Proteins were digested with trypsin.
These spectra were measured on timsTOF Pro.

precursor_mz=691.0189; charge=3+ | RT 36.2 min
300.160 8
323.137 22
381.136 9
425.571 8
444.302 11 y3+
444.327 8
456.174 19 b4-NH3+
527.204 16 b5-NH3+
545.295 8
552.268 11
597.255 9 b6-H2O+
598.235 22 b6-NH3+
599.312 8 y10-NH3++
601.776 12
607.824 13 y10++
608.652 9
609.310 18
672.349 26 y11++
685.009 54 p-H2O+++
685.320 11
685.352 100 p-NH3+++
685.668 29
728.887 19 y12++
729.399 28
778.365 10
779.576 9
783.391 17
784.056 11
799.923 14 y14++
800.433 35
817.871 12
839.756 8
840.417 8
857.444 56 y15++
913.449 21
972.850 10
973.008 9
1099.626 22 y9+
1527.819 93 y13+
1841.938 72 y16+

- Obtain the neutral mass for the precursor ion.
  In daltons, 2070.035, from (m/z − 1.00728) × 3.

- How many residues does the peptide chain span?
  It has 18 residues.

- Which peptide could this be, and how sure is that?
  QTQDAALEDNALEIDRLR (confidence 0.99)

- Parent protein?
  Intermediate filament-like cell shape determinant creS (creS, A0A0H3CD98), residues 130 to 147.

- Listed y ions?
  y3, y9, y10, y11, y12, y13, y14, y15 and y16.

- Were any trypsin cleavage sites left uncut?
  Missed after R16; count 1.